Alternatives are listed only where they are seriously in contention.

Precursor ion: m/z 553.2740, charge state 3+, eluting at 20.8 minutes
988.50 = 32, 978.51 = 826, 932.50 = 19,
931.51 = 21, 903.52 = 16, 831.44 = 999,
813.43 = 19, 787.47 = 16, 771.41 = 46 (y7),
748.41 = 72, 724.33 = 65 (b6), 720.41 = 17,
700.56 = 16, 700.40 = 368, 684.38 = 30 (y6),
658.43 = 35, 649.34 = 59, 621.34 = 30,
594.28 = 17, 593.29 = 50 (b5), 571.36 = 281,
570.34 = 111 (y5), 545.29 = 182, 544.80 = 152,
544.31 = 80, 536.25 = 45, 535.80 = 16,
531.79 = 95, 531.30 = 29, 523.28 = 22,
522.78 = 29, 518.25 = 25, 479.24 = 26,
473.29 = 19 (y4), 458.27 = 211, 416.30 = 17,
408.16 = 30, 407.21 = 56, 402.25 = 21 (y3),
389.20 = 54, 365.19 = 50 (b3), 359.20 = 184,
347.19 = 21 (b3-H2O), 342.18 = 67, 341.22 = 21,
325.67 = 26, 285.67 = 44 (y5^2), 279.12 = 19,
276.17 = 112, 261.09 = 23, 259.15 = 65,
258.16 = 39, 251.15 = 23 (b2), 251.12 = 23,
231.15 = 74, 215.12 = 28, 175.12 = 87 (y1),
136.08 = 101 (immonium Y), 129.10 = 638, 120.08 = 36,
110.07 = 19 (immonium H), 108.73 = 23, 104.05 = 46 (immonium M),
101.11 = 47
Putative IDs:
* HINPMMYSNPAVQR, probability 90%
Modifications: none; Chemical formula: C71H112N22O20S2; Calculated mass: 1656.7865 Da; Precursor mass error: +8.3 ppm; Backbone bonds with an ion: 10 of 13; Protein: Flavoprotein domain-containing protein (MMP0204, Q6M0R5); Protein positions: 122-135; Measured neutral mass: 1656.800 Da

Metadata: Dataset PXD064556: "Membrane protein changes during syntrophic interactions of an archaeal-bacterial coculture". The study's record names Nitratidesulfovibrio vulgaris str. Hildenborough and Methanococcus maripaludis S2. The sample: treatment: monoculture; material: whole cells; medium: CCMA medium, anaerobic, 37 °C; time: stationary phase. Protease for the digest: trypsin. Fragmentation: HCD; instrument: Orbitrap Exploris 480.